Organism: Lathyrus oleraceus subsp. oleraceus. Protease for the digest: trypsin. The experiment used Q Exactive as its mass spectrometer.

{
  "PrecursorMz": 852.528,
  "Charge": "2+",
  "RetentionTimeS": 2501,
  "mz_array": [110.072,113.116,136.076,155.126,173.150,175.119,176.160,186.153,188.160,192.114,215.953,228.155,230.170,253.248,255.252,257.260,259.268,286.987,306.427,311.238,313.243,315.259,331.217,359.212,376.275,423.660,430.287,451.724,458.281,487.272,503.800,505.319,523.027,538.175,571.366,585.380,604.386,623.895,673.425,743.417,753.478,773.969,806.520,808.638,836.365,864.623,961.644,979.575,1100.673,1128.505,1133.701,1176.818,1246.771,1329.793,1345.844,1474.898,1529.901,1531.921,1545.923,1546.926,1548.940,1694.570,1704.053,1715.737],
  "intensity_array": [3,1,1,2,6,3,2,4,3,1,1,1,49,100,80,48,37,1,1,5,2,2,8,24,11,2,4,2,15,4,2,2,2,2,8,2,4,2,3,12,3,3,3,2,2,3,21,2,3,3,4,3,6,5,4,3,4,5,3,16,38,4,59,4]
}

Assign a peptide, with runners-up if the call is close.
#1 [+229.1629]-EVLGDK[+229.1629]VEK[+229.1629], 0.99

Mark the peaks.
230.170 = tag ion, 331.217 = a1, 359.212 = b1, 376.275 = y1, 430.287 = a2, 458.281 = b2, 505.319 = y2, 571.366 = b3, 604.386 = y3, 623.895 = y7^2+, 673.425 = y8^2+, 743.417 = b5, 961.644 = y4, 1100.673 = b6, 1133.701 = y6, 1246.771 = y7, 1345.844 = y8, 1704.053 = precursor

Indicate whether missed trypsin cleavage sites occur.
1 skipped, after K6.

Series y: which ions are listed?
y1, y2, y3, y4, y6, y7 and y8.

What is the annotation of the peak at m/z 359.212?
The signal at m/z 359.212 is annotated b1: the first residue (E), charge 1+.

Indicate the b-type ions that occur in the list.
b1, b2, b3, b5 and b6.